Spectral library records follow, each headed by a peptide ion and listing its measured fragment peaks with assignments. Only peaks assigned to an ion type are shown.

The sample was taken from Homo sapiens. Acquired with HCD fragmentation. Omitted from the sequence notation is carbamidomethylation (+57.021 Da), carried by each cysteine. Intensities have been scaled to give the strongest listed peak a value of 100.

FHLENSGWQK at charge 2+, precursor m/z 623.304
120.081 19 Imm-F
129.103 39 y1-H2O
130.087 18 y1-NH3
147.113 27 y1
159.092 18 Imm-W
223.156 9 internal-HL-CO
244.093 4 internal-EN
251.151 17 internal-HL
257.140 23 a2
257.162 10 y2-H2O
275.172 12 y2
285.135 100 b2
380.206 5 b3-H2O
398.219 25 b3
461.249 8 y3
518.274 7 y4
527.260 6 b4
549.771 33 y9 2+
605.306 10 y5
614.305 5 prec-H2O 2+
641.306 5 b5
701.337 6 y6-H2O
702.325 5 y6-NH3
719.346 13 y6
728.341 5 b6
767.349 7 b7-H2O
785.357 11 b7
830.385 5 y7-H2O
848.391 24 y7
943.458 7 y8-H2O
944.450 13 y8-NH3
961.475 66 y8
971.439 8 b8
P(correct): 99%